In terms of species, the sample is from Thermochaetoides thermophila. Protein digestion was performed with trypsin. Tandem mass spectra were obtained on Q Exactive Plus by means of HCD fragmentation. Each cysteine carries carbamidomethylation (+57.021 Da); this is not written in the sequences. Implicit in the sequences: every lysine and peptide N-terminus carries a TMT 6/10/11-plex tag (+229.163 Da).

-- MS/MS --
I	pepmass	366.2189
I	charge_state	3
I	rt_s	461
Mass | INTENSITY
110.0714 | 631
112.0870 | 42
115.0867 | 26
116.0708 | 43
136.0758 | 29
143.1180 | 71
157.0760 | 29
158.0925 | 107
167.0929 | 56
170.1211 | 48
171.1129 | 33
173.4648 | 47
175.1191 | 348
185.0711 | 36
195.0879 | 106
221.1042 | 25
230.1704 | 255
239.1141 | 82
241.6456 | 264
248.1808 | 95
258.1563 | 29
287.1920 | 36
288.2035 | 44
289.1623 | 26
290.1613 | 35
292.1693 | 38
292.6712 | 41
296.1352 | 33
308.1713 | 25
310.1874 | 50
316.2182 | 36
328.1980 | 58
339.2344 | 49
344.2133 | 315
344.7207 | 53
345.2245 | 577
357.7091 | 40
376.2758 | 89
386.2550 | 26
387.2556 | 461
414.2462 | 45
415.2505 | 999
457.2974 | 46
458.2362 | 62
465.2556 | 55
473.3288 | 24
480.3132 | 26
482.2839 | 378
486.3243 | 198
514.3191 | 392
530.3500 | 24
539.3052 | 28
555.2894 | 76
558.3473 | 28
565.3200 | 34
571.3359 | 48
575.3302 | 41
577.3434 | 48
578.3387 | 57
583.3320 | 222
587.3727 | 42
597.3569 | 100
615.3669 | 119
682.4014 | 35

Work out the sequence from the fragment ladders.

Precursor at m/z 366.2189 and 3+, hence neutral mass 1095.635 Da.

Here is the y series, read from the C-terminus and starting from water plus a proton (19.018):
y1 175.1191: +156.1013 = R
y2 288.2035: +113.0844 = L/I
y3 345.2245: +57.0210 = G
y4 482.2839: +137.0594 = H
y5 583.3320: +101.0481 = T
y6 682.4014: +99.0694 = V
How far from the last y ion to MH+? 414.24 = possibly A + N, or G + Q, after taking off the terminal +229.16

b series, read from the N-terminus, starting from a proton (1.007):
b1 287.1920: +286.1847 = G with the terminal +229.16
b2 344.2133: +57.0213 = G
b3 415.2505: +71.0372 = A
b4 514.3191: +99.0686 = V
b5 615.3669: +101.0478 = T

So the match is GGAVTHGLR, and its mass works out to 1095.635 Da. The ladders do not distinguish L from I.

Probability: 99%
Interpreted peaks: 175.12 y1 +R, 288.20 y2 +L, 345.22 y3 +G, 482.28 y4 +H, 241.65 y4(2+), 583.33 y5 +T, 292.17 y5(2+), 682.40 y6 +V, 287.19 b1 +G, 344.21 b2 +G, 415.25 b3 +A, 514.32 b4 +V, 615.37 b5 +T, 158.09 y1-17, 328.20 y3-17, 465.26 y4-17, 565.32 y5-18, 597.36 b5-18, 316.22 a2, 387.26 a3, 486.32 a4, 587.37 a5, 143.12 int. AV-28, 167.09 int. HG-28, 171.11 int. AV, 195.09 int. HG, 221.10 int. TH-18, 239.11 int. TH, 296.14 int. THG, 308.17 int. HGL, 110.07 immonium H, 112.09 immonium R-17, 230.17 cleaved tag